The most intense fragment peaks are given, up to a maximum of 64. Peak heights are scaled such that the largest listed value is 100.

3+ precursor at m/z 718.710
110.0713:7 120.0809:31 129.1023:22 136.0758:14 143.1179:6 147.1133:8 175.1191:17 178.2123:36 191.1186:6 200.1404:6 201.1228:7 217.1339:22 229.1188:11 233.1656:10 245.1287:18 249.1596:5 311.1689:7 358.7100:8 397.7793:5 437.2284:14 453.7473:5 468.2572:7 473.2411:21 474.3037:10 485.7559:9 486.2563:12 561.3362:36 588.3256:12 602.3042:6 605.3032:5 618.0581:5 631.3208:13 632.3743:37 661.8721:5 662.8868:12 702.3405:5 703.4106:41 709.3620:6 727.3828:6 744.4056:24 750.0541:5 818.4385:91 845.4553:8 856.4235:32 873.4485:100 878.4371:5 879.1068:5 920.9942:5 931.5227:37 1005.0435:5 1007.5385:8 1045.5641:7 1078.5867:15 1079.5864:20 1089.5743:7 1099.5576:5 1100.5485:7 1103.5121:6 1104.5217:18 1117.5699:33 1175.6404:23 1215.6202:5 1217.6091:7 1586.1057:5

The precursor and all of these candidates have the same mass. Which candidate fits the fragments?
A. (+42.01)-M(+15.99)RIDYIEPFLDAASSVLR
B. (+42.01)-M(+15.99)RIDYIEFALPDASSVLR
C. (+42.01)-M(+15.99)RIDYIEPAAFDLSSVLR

(+42.01)-M(+15.99)RIDYIEPFLDAASSVLR, choice A.

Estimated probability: 0.90
Fragment annotation: immonium F = 120.0809, immonium Y = 136.0758, y1 = 175.1191, int PFLD = 473.2411, y4 = 474.3037, y5 = 561.3362, y11^2 = 588.3256, y6 = 632.3743, y7 = 703.4106, y8 = 818.4385, y9 = 931.5227, y10 = 1078.5867, y10 M+1 = 1079.5864, y11 = 1175.6404